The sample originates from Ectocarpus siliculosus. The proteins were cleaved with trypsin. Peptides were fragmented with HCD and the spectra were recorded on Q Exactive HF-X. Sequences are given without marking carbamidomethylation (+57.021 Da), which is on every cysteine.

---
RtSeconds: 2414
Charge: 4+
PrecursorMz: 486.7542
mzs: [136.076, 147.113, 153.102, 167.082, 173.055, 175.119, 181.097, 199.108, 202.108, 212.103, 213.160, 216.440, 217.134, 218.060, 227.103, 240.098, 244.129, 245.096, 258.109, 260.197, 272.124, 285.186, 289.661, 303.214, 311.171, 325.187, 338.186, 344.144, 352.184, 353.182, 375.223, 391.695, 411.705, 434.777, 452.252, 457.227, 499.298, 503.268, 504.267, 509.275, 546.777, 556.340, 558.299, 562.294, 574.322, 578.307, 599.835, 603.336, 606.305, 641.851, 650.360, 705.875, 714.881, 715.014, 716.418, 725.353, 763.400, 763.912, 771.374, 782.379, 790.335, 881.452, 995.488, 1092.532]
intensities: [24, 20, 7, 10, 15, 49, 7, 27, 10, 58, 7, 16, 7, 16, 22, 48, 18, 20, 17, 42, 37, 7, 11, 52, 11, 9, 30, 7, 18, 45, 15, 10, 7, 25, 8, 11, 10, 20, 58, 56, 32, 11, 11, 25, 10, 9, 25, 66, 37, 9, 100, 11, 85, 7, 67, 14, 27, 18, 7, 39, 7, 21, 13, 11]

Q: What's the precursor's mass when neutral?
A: The calculation (m/z − 1.00728) × 4 returns 1942.988 Da.

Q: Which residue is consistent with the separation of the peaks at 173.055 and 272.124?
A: Delta = 99.069; match: valine (V) (residue mass 99.068).

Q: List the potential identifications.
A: DGVFPETSNEGRVPVGKR
Estimated confidence: 99%
Not ruled out: none in contention

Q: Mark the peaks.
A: y1 +R (175.119); y2 +K (303.214); y8++ (434.777); y9++ +E (499.298); y11++ +SN (599.835); y12++ +T (650.360); y13++ +E (714.881); y14++ +P (763.400); y14+++ (509.275); y15+++ +F (558.299); b2 +DG (173.055); b3 +V (272.124); y12-NH3++ (641.851); y13-H2O++ (705.875); a3 (244.129)
Likely interfering peptide: FKGCLPM(ox)PNVGYGSDKR (4+), giving y5 (562.294); b5 (606.305); y6 (725.353); y7 (782.379); y8 (881.452); y9 (995.488)